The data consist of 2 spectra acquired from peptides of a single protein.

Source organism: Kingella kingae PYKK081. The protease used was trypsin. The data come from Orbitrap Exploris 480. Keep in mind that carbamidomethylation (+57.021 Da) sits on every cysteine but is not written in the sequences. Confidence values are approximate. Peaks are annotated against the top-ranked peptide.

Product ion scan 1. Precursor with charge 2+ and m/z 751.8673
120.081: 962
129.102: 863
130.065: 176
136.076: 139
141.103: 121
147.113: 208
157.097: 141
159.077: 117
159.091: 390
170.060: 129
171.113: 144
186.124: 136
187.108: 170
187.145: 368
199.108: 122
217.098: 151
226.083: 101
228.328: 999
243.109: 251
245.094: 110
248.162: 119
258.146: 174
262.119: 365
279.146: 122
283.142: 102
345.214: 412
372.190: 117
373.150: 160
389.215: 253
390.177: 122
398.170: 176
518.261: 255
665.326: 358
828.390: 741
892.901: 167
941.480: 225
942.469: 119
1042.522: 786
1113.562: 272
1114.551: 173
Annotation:
  147.113 y(1)
  389.215 y(3)
  518.261 y(4)
  665.326 y(5)
  828.390 y(6)
  941.480 y(7)
  1042.522 y(8)
  1113.562 y(9)
  262.119 b(2)
  390.177 b(3)
  129.102 y(1)-H2O
  258.146 y(2)-NH3
  372.190 y(3)-NH3
  245.094 b(2)-NH3
  373.150 b(3)-NH3
  243.109 internal NQ
  120.081 immonium F
  136.076 immonium Y
Peptide: FNQATLYFENQK (confidence 0.99)

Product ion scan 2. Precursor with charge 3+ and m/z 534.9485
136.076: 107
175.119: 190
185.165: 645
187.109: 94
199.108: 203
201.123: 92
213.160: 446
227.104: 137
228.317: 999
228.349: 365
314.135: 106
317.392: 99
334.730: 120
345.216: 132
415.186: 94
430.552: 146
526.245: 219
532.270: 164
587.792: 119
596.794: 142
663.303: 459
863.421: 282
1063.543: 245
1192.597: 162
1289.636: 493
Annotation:
  175.119 y(1)
  526.245 y(4)
  663.303 y(5)
  863.421 y(7)
  1063.543 y(9)
  532.270 y(9)++
  596.794 y(10)++
  1289.636 y(11)
  430.552 y(11)+++
  213.160 b(2)
  587.792 y(10)-H2O++
  185.165 a(2)
  199.108 internal TP
  201.123 internal VT
  227.104 internal PE
  314.135 internal PES
  415.186 internal TPES
  136.076 immonium Y
Peptide: IVTPESLSLHGMYR (confidence 0.99)

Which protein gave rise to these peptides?
Outer membrane protein NMB0088 (NCTC10529_00074, A0AAX2J1U1).

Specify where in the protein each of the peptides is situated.
IVTPESLSLHGMYR (291-304), FNQATLYFENQK (323-334).

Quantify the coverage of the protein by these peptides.
26 of 467 residues (6%).